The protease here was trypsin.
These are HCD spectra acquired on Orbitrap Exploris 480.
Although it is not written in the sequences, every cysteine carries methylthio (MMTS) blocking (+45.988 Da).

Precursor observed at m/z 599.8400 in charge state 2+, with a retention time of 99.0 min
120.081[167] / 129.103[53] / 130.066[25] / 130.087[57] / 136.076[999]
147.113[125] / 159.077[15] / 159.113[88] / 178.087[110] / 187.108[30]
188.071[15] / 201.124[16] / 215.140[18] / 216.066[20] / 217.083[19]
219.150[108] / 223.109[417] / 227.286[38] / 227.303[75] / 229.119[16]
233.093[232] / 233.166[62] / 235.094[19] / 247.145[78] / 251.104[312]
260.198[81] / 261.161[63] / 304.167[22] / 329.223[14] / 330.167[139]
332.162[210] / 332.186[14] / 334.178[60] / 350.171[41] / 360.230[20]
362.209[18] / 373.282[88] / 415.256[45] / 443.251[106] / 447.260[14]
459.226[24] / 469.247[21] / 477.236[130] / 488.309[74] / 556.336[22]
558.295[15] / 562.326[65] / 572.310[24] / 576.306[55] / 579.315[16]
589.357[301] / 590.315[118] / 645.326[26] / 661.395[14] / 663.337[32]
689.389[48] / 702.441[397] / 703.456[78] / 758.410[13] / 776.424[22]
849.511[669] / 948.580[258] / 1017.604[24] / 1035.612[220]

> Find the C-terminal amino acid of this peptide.
K = lysine.

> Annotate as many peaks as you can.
[(147.113, "y_1"), (260.198, "y_2"), (373.282, "y_3"), (488.309, "y_4"), (589.357, "y_5"), (702.441, "y_6"), (849.511, "y_7"), (948.580, "y_8"), (1035.612, "y_9"), (251.104, "b_2"), (350.171, "b_3"), (129.103, "y_1-H2O"), (130.087, "y_1-NH3"), (1017.604, "y_9-H2O"), (233.093, "b_2-H2O"), (332.162, "b_3-H2O"), (223.109, "a_2"), (159.113, "internal SV-CO"), (187.108, "internal SV"), (201.124, "internal DL-CO"), (215.140, "internal IT"), (217.083, "internal TD"), (219.150, "internal VF-CO"), (229.119, "internal DL"), (233.166, "internal FI-CO"), (247.145, "internal VF"), (261.161, "internal FI"), (330.167, "internal ITD"), (334.178, "internal SVF"), (360.230, "internal VFI"), (362.209, "internal FIT"), (443.251, "internal ITDL"), (447.260, "internal SVFI"), (477.236, "internal FITD"), (120.081, "imm F"), (136.076, "imm Y")]

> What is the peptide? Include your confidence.
YSVFITDLIK
Assignment confidence: 0.99

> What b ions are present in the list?
b2 and b3.

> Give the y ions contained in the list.
y1, y2, y3, y4, y5, y6, y7, y8 and y9.

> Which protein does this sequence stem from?
non-specific serine/threonine protein kinase (C24_LOCUS9561, A0A5S9X3M0), residues 278 to 287 (not unique: other genes encoding it, 2).

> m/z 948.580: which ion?
m/z 948.580 represents y_8, namely the last 8 residues (VFITDLIK), charge 1+.